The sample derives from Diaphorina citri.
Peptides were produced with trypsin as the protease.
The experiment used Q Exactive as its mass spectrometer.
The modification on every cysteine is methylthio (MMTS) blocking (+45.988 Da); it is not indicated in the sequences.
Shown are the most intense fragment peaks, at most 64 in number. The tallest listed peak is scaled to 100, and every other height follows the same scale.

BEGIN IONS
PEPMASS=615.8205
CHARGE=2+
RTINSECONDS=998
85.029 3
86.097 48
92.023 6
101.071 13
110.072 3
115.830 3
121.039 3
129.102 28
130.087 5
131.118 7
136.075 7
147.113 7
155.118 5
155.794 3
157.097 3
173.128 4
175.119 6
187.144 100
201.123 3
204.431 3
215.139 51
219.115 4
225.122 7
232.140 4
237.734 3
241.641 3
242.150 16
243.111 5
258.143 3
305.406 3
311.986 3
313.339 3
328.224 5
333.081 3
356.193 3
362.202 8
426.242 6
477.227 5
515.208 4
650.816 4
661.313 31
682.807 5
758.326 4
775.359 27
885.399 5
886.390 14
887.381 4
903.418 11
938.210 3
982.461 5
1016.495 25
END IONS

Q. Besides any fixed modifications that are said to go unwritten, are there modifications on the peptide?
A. Modifications to report: none.

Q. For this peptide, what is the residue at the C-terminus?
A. Lysine, symbol K.

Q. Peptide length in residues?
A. 11 amino acid residues.

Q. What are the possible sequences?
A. TIIQNPSDSQK
Estimated probability: 0.99

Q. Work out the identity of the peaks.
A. 187.144 = a2, 215.139 = b2, 86.097 = imm L/I, 661.313 = y6, 129.102 = y1-H2O, 775.359 = y7, 1016.495 = y9, 242.150 = internal-IQ, 886.390 = y8-NH3, 101.071 = imm Q, 903.418 = y8, 362.202 = y3, 147.113 = y1, 243.111 = internal-QN, 477.227 = y4, 885.399 = y8-H2O, 130.087 = y1-NH3, 328.224 = b3, 758.326 = y7-NH3, 515.208 = internal-PSDSQ, 356.193 = internal-IQN, 258.143 = y2-NH3